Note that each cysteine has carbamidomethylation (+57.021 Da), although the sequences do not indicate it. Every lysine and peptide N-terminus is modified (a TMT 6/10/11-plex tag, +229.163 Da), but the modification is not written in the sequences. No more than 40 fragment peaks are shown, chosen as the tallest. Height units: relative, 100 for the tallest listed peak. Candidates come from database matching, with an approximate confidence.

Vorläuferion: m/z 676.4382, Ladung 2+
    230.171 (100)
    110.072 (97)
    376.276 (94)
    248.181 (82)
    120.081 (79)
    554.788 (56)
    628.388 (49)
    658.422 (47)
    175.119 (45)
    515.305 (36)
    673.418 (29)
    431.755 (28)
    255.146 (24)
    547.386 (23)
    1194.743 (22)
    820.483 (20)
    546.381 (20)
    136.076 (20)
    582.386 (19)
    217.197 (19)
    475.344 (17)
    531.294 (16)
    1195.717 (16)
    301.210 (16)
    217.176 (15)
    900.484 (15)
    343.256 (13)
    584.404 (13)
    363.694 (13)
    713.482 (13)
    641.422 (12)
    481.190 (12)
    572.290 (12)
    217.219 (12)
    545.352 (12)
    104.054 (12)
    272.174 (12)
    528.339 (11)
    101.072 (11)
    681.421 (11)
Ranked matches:
1. ANLIVLGAVPR | 0.90
Modifications: only the fixed ones
Calculated monoisotopic mass: 1350.8550 Da
Mass error: +5.1 ppm
Bond coverage: 5 of 10
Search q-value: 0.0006
Observed mass: 1350.862 Da
Residues whose order the peaks leave open: N2-L3, V5-V9
Assigned peaks: 175.119 (y1); 230.171 (tag ion); 255.146 (y2-NH3); 272.174 (y2); 301.210 (b1); 528.339 (b3); 641.422 (b4)

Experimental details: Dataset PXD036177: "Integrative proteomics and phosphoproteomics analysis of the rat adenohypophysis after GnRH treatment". The sample analysed here came from Rattus norvegicus. Cleaved with trypsin. For these measurements the instrument was Q Exactive HF and fragmentation was done by HCD.